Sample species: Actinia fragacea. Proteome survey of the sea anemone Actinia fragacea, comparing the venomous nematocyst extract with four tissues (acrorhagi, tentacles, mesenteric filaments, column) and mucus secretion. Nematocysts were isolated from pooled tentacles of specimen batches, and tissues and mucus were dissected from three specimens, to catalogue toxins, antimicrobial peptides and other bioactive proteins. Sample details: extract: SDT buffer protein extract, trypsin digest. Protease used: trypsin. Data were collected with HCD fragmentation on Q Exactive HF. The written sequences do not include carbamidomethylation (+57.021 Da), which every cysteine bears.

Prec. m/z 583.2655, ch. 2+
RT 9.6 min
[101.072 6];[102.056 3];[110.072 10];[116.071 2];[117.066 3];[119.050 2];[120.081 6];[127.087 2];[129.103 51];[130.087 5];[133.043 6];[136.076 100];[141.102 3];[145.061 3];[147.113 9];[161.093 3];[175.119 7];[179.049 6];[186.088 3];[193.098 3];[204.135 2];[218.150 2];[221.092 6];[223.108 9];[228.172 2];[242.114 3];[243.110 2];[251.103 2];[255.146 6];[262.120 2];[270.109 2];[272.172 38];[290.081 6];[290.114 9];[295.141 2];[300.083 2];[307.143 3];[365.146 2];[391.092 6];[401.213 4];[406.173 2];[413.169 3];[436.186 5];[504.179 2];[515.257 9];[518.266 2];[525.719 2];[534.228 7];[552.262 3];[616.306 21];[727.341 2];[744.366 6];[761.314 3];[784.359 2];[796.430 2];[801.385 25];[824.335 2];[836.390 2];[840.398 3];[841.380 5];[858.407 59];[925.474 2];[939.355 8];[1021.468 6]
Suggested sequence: none found
Precursor neutral mass: 1164.516 Da